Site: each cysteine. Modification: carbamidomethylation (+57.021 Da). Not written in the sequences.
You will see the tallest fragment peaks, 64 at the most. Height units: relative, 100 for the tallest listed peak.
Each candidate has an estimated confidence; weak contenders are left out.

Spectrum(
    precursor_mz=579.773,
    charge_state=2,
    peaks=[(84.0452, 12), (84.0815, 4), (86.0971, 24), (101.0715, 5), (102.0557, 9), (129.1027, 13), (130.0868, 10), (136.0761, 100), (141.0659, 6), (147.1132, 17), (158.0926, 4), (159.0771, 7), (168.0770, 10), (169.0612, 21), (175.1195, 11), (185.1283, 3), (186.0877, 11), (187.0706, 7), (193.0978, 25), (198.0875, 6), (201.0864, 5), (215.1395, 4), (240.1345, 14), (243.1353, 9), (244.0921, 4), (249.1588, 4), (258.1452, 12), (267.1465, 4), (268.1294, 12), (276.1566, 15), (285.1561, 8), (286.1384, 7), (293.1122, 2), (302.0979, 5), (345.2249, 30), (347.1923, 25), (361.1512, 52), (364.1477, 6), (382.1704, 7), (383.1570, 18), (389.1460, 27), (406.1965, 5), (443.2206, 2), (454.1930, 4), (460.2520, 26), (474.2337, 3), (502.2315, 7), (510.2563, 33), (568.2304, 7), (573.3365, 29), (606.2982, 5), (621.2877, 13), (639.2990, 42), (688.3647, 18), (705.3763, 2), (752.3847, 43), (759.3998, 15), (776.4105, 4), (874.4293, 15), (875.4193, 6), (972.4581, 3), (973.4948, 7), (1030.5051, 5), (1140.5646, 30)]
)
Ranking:
* EGGYLEYAEK - secure, 99%
Formula: C52H75N11O19
Calculated mass: 1157.5241 Da
Cleavages seen: 8 of 9
Protein match: Catalase (SMACR_04557, A0A8S8ZIV8)
Position in protein: 467-476
Measured neutral mass: 1157.531 Da
What each peak is:
immonium E-H2O	84.0452
immonium K-NH3	84.0815
immonium L/I	86.0971
a1+	102.0557
y1-H2O+	129.1027
y1-NH3+	130.0868
immonium Y	136.0761
y1+	147.1132
a2+	159.0771
b2-H2O+	169.0612
b2+	187.0706
AE internal	201.0864
LE-CO internal	215.1395
LE internal	243.1353
b3+	244.0921
y2-H2O+	258.1452
y2+	276.1566
EY internal	293.1122
y3+	347.1923
EYA internal	364.1477
b4-H2O+	389.1460
YLE internal	406.1965
b5-H2O+	502.2315
y4+	510.2563
y5-H2O+	621.2877
y5+	639.2990
y6+	752.3847
y8+	972.4581

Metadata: The sample was taken from Sordaria macrospora. Experimental condition: material: mycelium; medium: Sordaria Westergaard's medium with 50 nM biotin and 40 mg/L arginine; time: 4 days growth; treatment: biotin boost 10 µM, 30 min; extract: biotin affinity purification (Strep-Tactin). The digest was prepared with trypsin. The instrument used was Q Exactive HF. Fragment peaks have been charge-reduced to 1+ wherever their charge could be determined.